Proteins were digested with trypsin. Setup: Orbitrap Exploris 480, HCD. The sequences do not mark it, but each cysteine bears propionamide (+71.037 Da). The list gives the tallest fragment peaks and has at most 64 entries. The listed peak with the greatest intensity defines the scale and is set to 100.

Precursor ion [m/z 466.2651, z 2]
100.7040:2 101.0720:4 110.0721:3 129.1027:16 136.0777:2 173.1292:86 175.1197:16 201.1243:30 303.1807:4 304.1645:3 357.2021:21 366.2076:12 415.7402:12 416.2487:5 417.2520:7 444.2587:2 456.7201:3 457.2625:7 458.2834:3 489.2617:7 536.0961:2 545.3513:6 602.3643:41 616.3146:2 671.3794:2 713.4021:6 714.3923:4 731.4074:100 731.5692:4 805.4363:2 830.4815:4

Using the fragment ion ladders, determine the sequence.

For precursor m/z 466.2651 and charge 2+: neutral mass 930.516 Da.

y-ion series, C-terminus onward, starting at 19.018 (water plus a proton):
y1 175.1197: +156.1019 = R
y2 304.1645: +129.0448 = E
y3 417.2520: +113.0875 = L/I
y4 545.3513: +128.0993 = K
y5 602.3643: +57.0130 = G
y6 731.4074: +129.0431 = E
y7 830.4815: +99.0741 = V
Subtract the last y ion from the whole peptide (MH+): 101.04 = T

Spectrum assigned to TVEGKLER (calc. 930.513 Da). Note that the steps do not separate L from I.

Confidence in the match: confident, 99%
Interpreted peaks: y1 175.1197 | y2 304.1645 | y3 417.2520 | y4 545.3513 | y5 602.3643 | y6 731.4074 | y6++ 366.2076 | y7 830.4815 | y7++ 415.7402 | b2 201.1243 | y6-H2O 713.4021 | y6-NH3 714.3923 | y6-H2O++ 357.2021 | a2 173.1292 | precursor-H2O++ 457.2625